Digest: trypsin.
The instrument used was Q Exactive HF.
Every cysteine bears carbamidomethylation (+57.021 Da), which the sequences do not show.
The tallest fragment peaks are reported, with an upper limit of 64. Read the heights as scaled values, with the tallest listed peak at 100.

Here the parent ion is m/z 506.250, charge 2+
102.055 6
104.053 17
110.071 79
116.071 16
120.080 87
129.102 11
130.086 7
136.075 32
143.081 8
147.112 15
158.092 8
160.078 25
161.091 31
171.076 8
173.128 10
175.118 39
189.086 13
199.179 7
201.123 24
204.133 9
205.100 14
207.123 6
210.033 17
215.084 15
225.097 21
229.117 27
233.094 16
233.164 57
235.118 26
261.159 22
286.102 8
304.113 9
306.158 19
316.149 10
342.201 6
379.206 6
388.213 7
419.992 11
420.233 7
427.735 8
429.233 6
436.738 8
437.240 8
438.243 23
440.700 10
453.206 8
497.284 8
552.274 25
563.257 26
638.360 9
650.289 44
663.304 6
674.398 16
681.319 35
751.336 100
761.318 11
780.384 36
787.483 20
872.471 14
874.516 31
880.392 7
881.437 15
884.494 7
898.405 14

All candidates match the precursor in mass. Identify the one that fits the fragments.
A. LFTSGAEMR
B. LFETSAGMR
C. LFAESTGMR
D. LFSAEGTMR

Candidate A. A count of matched b and y ions gives 7 for A, 5 for B, 5 for C and 5 for D.

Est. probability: 99%
Peak labels: immonium E 102.055; immonium M 104.053; immonium F 120.080; y1-NH3 158.092; y1 175.118; a2 233.164; b2 261.159; y2 306.158; y8-H2O 2+ 440.700; y5 563.257; y6 650.289; y7 751.336; y8-H2O 880.392; y8 898.405